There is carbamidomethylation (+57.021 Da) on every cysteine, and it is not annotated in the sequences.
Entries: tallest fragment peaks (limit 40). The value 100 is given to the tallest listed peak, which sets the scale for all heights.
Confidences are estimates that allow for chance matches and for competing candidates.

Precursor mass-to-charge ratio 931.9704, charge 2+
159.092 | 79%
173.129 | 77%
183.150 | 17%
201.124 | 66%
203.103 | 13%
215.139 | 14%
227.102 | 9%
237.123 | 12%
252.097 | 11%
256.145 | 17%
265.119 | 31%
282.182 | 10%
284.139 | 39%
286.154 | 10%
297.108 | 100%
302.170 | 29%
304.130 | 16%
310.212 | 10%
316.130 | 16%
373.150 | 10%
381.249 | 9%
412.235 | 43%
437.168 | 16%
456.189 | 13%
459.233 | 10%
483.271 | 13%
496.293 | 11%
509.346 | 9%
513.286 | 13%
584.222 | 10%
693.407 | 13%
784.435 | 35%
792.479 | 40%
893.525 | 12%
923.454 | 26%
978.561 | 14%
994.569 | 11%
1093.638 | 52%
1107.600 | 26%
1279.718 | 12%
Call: TVTPWKAPIVWEGTYD (prob. 0.90)
Modifications: none | Chemical formula: C89H127N19O25 | Backbone bonds with an ion: 7 of 15 | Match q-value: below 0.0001
Peaks accounted for:
  159.092 imm W
  173.129 a2
  201.124 b2
  237.123 internal TY-CO
  256.145 internal PW-CO
  265.119 internal TY
  282.182 internal API
  284.139 internal PW
  286.154 internal VW
  297.108 y2
  302.170 b3
  310.212 internal PIV
  316.130 internal WE
  373.150 internal WEG
  381.249 internal APIV
  412.235 internal PWK
  437.168 y4-H2O
  483.271 internal PWKA
  496.293 internal PIVW
  584.222 y5
  693.407 internal PWKAPI
  784.435 b7
  923.454 p-NH3 2+
  994.569 b9
  1093.638 b10
  1279.718 b11

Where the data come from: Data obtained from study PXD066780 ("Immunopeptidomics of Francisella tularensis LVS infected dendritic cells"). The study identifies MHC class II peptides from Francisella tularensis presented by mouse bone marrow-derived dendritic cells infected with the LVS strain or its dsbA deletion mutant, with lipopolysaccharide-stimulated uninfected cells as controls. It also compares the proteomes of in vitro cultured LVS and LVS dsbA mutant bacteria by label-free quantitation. Note that the peptides were measured with no protease digestion. What were the spectra measured on? Q Exactive.